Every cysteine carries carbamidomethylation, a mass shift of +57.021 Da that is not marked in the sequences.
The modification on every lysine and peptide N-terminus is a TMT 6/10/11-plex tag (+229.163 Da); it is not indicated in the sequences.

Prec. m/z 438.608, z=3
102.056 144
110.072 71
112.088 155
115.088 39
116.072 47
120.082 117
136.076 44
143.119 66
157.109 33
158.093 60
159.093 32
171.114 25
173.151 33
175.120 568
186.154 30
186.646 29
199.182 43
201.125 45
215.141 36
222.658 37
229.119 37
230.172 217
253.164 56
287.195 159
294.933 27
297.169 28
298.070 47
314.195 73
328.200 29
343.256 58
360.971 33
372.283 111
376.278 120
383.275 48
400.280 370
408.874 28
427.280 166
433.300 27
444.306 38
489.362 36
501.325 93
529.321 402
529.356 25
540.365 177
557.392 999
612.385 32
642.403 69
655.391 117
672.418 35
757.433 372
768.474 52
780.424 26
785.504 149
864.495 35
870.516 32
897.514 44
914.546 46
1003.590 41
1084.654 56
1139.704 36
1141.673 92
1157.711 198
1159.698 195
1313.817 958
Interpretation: GIELDLLRR
Estimated probability: 99%
PTMs: only the fixed ones; Molecular formula: C55[13C]4H105N16[15N]O16; Cleavages seen: 7 of 8; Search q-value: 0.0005; Organism: Cupriavidus necator; Precursor neutral mass: 1312.802 Da
Fragment matches: 102.056 (imm(E)) | 112.088 (imm(R-NH3)) | 157.109 (y1-H2O) | 158.093 (y1-NH3) | 175.120 (y1) | 201.125 (int. LD-CO) | 222.658 (y3++) | 229.119 (int. LD) | 230.172 (intact tag) | 287.195 (b1) | 314.195 (y2-NH3) | 328.200 (y5-NH3++) | 372.283 (a2) | 400.280 (b2) | 427.280 (y3-NH3) | 444.306 (y3) | 501.325 (a3) | 529.321 (b3) | 540.365 (y4-NH3) | 557.392 (y4) | 642.403 (b4) | 655.391 (y5-NH3) | 672.418 (y5) | 757.433 (b5) | 768.474 (y6-NH3) | 785.504 (y6) | 870.516 (b6) | 897.514 (y7-NH3) | 914.546 (y7) | 1139.704 (b8) | 1313.817 (parent)

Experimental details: Sample: Cupriavidus necator H16. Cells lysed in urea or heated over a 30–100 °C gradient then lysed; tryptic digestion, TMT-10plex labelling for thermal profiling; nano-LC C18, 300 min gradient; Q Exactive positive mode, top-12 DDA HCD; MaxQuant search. Sample conditions: strain: H16; material: cells. enzyme=trypsin. Instrument for these spectra: Q Exactive. The software merged each recognised isotope cluster into one peak at charge 1.